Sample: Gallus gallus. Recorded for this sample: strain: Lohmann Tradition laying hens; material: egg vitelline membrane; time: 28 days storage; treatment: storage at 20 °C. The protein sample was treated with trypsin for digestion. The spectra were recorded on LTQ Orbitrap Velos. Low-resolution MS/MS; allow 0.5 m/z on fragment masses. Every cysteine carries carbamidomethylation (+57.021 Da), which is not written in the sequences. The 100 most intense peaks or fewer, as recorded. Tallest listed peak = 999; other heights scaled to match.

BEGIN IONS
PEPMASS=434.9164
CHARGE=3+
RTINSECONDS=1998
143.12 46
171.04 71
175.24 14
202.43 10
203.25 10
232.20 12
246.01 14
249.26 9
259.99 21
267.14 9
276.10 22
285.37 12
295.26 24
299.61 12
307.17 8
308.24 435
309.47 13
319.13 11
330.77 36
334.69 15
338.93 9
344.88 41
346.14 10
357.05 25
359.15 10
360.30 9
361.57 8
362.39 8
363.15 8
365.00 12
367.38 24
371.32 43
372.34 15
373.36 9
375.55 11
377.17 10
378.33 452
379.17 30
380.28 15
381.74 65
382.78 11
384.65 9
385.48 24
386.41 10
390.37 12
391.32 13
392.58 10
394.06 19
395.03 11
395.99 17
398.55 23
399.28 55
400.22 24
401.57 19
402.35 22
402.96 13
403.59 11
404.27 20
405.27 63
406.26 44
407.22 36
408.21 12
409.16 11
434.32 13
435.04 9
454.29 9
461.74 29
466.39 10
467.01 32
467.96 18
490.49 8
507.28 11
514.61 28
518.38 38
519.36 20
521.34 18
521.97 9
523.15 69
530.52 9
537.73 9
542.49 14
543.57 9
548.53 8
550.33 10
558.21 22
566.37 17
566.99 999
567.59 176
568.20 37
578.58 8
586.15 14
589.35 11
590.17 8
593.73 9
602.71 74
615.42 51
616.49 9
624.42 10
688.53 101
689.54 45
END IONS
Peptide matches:
#1 VAPLHAVPM(ox)PVR [99%]
Monoisotopic mass: 1301.7278 Da; Precursor mass error: -0.3 ppm; Matched intensity: 55%; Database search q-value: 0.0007; Stretches of unproven order: V1-A2, P3-A6, P8-M9, P10-R12
Peak identities:
295.26,b6²⁺
308.24,y5²⁺ or y8³⁺
344.88,b7²⁺
371.32,y3
372.34,y3 13C
378.33,y10³⁺
467.01,b9²⁺
566.99,y10²⁺
615.42,y5
616.49,y5 13C
688.53,b7
689.54,b7 13C